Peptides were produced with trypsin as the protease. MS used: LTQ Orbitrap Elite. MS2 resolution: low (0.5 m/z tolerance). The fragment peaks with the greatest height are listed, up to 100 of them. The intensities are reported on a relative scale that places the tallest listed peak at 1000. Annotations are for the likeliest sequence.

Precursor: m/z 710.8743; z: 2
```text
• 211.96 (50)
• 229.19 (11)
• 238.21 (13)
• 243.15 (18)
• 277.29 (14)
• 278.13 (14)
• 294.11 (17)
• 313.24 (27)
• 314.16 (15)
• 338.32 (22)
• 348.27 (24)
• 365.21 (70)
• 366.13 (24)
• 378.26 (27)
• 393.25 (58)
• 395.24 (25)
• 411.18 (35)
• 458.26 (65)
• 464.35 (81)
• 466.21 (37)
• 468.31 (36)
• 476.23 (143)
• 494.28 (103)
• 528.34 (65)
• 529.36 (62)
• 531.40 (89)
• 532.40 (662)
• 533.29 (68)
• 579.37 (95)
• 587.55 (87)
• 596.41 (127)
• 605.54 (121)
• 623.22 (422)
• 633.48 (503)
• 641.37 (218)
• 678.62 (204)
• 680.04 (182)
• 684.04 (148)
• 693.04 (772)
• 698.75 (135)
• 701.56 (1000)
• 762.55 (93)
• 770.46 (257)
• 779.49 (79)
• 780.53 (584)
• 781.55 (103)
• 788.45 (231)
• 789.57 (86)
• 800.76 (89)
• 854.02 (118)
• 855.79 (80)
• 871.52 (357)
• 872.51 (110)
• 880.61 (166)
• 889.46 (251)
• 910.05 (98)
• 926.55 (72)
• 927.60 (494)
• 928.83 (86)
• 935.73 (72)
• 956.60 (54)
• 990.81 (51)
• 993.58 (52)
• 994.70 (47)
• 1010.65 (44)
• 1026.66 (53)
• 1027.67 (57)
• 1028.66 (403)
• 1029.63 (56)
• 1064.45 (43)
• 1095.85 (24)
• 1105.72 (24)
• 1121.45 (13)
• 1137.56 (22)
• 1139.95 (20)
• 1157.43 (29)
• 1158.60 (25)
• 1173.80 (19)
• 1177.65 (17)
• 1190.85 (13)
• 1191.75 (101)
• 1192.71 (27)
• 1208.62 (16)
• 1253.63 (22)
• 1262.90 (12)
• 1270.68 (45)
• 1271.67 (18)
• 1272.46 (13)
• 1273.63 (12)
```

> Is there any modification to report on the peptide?
Yes. Modification(s): a SILAC label on K13.

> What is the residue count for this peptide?
Residues: 13.

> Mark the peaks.
y3 +NLK[+4.0251] at 378.26, y5 +PG at 532.40, y6 +T at 633.48, y7 +F at 780.53, y8 +F at 927.60, y8++ at 464.35, y9 +T at 1028.66, y10 +Y at 1191.75, y10++ at 596.41, b4 at 393.25, b5 +T at 494.28, b6 +F at 641.37, b7 +F at 788.45, b8 +T at 889.46, b12 at 1270.68, y7-H2O at 762.55, y9-H2O at 1010.65, y10-H2O++ at 587.55, b5-H2O at 476.23, b7-H2O at 770.46, b8-H2O at 871.52, b12-NH3 at 1253.63, a4 at 365.21, a5 at 466.21, precursor-H2O++ at 701.56, y5 13C at 533.29, y7 13C at 781.55, b7 13C at 789.57, b8-H2O 13C at 872.51, y9 13C at 1029.63, y10 13C at 1192.71, b12 13C at 1271.67

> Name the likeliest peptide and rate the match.
GTAYTFFTPGNLK[+4.0251] (prob. 0.99)